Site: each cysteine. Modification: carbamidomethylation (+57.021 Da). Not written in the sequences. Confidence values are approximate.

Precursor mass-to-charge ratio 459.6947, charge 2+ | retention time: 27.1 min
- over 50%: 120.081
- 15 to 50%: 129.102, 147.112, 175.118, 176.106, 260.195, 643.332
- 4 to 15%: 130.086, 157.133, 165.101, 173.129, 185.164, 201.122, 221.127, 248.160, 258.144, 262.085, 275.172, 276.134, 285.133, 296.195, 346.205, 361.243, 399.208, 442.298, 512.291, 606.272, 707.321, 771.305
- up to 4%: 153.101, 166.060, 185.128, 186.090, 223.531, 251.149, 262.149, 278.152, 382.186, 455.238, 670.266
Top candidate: FTNM[Oxidation]MMK 0.65 / FTNMM[Oxidation]MK 0.30
The fragments leave the site open.
Protein's organism: Mus musculus
Measured neutral mass: 917.375 Da
Marked peaks (first sequence): y1 at 147.112, y2 at 278.152, y5 at 670.266, y6 at 771.305, y1-H2O at 129.102, y1-NH3 at 130.086, y5-CH4SO at 606.272, y6-CH4SO at 707.321, a2 at 221.127, imm. F at 120.081

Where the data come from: This sample is of Mus musculus origin. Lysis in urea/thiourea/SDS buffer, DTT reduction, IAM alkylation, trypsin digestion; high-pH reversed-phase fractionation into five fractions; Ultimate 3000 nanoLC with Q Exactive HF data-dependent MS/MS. The sample: material: male germ cells; fraction: fraction 5. Protein digestion was performed with trypsin. Instrument: Q Exactive HF; fragmentation: HCD.